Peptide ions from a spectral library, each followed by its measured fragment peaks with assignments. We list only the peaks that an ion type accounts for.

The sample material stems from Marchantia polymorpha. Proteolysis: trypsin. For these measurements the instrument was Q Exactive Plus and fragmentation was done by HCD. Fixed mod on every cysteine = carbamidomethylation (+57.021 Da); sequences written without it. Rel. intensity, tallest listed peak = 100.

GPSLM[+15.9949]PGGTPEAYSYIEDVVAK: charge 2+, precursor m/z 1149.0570
(129.103,14) y1-H2O
(136.076,17) imm Y
(147.113,19) y1
(155.081,8) b2
(200.139,7) y2-H2O
(201.122,8) y2-NH3
(218.149,23) y2
(224.103,8) b3-H2O
(242.113,13) b3
(261.125,8) int LM[+15.9949]
(317.216,21) y3
(327.203,10) a4
(337.187,15) b4-H2O
(355.199,12) b4
(416.285,13) y4
(438.235,37) b5-CH4SO
(474.240,23) a5
(484.223,58) b5-H2O
(502.233,60) b5
(531.315,7) y5
(638.308,8) b7-H2O
(660.356,11) y6
(713.324,8) b8
(750.380,8) b9-CH4SO
(773.439,8) y7
(796.363,25) b9-H2O
(814.376,16) b9
(889.419,7) y17-H2O++
(889.935,10) y17-NH3++
(898.442,43) y17++
(936.493,9) y8
(962.943,8) y18-H2O++
(971.948,9) y18++
(1023.527,9) y9
(1117.059,35) parent-CH4SO++
(1140.047,14) parent-H2O++
(1186.578,10) y10
(1466.708,6) y13-NH3
(1483.731,66) y13
(1641.799,7) y15
(1698.796,8) y16
(1795.881,100) y17
Conf.: 99%

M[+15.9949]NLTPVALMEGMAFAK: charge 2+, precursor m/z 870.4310
(102.055,2) imm E
(104.053,3) imm M
(120.080,15) imm F
(129.102,9) y1-H2O
(147.112,8) y1
(169.133,7) int PV-CO
(171.112,3) int VA
(187.143,2) int LT-CO
(197.128,7) int PV
(198.086,10) b2-CH4SO
(201.122,2) y2-NH3
(215.138,7) int LT
(218.148,5) y2
(228.134,3) int NL
(234.090,3) a2
(245.058,8) b2-NH3
(262.084,80) b2
(268.165,6) int PVA
(311.169,11) b3-CH4SO
(347.173,6) a3
(358.142,6) b3-NH3
(365.217,6) y3
(375.167,67) b3
(381.249,7) int PVAL
(412.217,9) b4-CH4SO
(431.195,6) int LMEG
(436.254,7) y4
(448.220,4) a4
(458.203,23) b4-H2O
(459.187,10) b4-NH3
(476.214,38) b4
(567.290,2) y5
(624.314,12) y6
(632.824,6) y12++
(641.329,4) int PVALME
(654.333,2) b6-H2O
(683.354,2) y13++
(753.357,11) y7
(861.920,5) parent-NH3++
(884.392,13) y8
(970.470,2) b9-NH3
(997.466,10) y9
(1068.514,18) y10
(1167.580,5) y11
(1264.634,100) y12
(1365.686,26) y13
(1478.758,5) y14
Conf.: 99%

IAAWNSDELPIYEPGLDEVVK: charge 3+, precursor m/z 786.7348
(102.055,7) imm E
(129.102,4) y1-H2O
(130.086,3) y1-NH3
(136.075,61) imm Y
(147.112,9) y1
(155.081,3) int PG
(157.133,4) a2
(159.091,7) imm W
(173.128,4) y3++
(183.149,25) int LP-CO
(185.128,8) b2
(211.144,18) int LP
(245.076,3) int DE
(246.180,4) y2
(256.164,4) b3
(258.123,2) int AW
(265.117,8) int YE-CO
(268.164,3) int PGL
(293.112,15) int YE
(301.129,2) int WN
(344.144,2) int DEV
(345.249,3) y3
(374.206,9) int PIY
(383.191,8) int PGLD
(414.249,2) a4
(428.741,54) y8++
(442.245,2) b4
(443.203,2) int AAWN
(445.192,2) int SDEL
(446.152,2) int NSDE
(474.291,7) y4
(503.249,13) int PIYE
(512.232,8) int PGLDE
(539.261,2) b5-NH3
(556.289,3) b5
(589.319,7) y5
(611.301,10) int PGLDEV
(626.296,2) b6-NH3
(679.860,11) y12++
(702.407,4) y6
(758.346,4) b7
(759.427,13) y7
(838.460,3) y8-H2O
(856.474,100) y8
(859.391,3) a8
(869.368,4) b8-H2O
(870.364,8) b8-NH3
(887.386,23) b8
(967.498,5) y9-H2O
(968.488,2) y9-NH3
(972.481,3) a9
(982.464,5) b9-H2O
(983.445,9) b9-NH3
(985.517,14) y9
(1000.470,29) b9
(1080.501,2) b10-NH3
(1097.529,4) b10
(1148.579,28) y10
(1193.582,2) b11-NH3
(1210.607,9) b11
(1261.668,4) y11
(1358.714,9) y12
Conf.: 99%

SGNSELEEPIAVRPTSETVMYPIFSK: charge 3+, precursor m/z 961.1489
(102.055,3) imm E
(120.081,5) imm F
(129.102,6) y1-H2O
(136.076,7) imm Y
(145.060,9) b2
(147.113,6) y1
(172.071,3) int GN
(183.149,6) int PI-CO
(199.071,3) int SE-H2O
(202.082,8) int NS
(211.144,8) int PI
(217.082,6) int SE
(231.110,3) a3
(234.144,15) y2
(243.134,4) int EL
(259.104,16) b3
(312.155,3) int SEL-H2O
(318.141,3) a4
(328.125,10) b4-H2O
(329.106,3) b4-NH3
(330.167,5) int SEL
(331.125,4) int NSE
(346.135,14) b4
(358.212,5) int PIF
(372.177,4) int ELE
(381.213,25) y3
(445.245,3) int PIFS
(447.181,3) a5
(457.167,22) b5-H2O
(458.152,14) b5-NH3
(475.178,14) b5
(560.264,3) a6
(570.250,11) b6-H2O
(571.236,10) b6-NH3
(573.340,3) y5-H2O
(588.262,7) b6
(591.349,46) y5
(699.291,5) b7-H2O
(700.281,6) b7-NH3
(717.303,5) b7
(754.413,11) y6
(846.344,5) b8
(877.957,7) y15++
(885.453,9) y7
(913.480,16) y16++
(955.477,3) parent-NH3+++
(970.020,3) y17++
(1009.547,3) y18-H2O++
(1018.548,100) y18++
(1074.065,7) y19-H2O++
(1083.069,42) y19++
(1138.587,7) y20-H2O++
(1147.589,57) y20++
(1204.134,48) y21++
(1259.656,4) y22-H2O++
(1268.662,14) y22++
(1312.175,10) y23++
(1499.747,3) y13
Conf.: 99%